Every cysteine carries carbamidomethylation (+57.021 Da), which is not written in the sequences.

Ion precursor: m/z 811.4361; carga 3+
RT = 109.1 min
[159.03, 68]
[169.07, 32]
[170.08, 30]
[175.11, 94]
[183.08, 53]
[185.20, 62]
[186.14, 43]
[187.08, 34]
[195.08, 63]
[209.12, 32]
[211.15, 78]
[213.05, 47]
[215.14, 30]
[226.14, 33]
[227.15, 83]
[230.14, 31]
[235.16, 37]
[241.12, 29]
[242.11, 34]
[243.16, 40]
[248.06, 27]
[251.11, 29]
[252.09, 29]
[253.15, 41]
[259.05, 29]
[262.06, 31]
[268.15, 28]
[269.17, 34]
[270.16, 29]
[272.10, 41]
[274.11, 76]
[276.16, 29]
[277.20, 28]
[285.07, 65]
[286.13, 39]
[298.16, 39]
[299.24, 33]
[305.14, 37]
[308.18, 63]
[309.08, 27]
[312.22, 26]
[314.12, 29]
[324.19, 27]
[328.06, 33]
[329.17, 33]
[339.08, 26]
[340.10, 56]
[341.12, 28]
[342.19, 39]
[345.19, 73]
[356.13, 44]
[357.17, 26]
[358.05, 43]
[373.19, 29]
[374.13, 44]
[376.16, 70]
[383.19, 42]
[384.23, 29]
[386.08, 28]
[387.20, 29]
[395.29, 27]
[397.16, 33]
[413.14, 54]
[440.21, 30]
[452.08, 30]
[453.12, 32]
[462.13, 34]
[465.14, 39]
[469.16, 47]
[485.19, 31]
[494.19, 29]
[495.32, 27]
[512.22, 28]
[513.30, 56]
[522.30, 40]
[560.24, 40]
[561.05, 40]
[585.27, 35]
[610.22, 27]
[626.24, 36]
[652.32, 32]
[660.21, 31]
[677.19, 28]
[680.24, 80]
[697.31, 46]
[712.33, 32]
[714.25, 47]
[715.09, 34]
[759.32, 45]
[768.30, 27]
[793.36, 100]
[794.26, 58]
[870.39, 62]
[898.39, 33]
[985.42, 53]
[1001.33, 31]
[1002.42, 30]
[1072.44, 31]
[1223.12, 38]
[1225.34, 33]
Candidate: TGDVIHGLPLEEVAGGKVFHAGTK
Conf.: 0.99
Mods: none
Elemental formula: C109H174N30O33
Precursor mass error: +0.2 ppm
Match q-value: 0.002
Source protein: Phosphoribosylamine--glycine ligase (purD, P15640)
Protein's organism: Escherichia coli
Observed mass: 2431.286 Da
Residues the ladder does not order: T1-G2, I5-H6, P9-V13, A14-K17, T23-K24
Identified fragments:
159.03  b2
248.06  y2
274.11  b3
305.14  y3
312.22  b6²⁺
373.19  b4
376.16  y4
397.16  b8²⁺
513.30  y5
660.21  y6
680.24  b7
759.32  y7
793.36  b8
794.26  b8 iso1
1072.44  y11

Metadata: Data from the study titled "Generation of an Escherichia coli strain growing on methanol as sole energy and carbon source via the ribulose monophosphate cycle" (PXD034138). Species sampled: Escherichia coli. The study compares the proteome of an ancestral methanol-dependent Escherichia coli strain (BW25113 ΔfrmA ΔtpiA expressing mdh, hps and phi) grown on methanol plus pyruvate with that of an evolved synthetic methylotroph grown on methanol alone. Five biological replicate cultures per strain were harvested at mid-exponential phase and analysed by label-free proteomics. Recorded for this sample: material: cells. Proteolysis was carried out with trypsin. Instrument used: Orbitrap Fusion Lumos. Fragment m/z values are accurate only to about 0.5.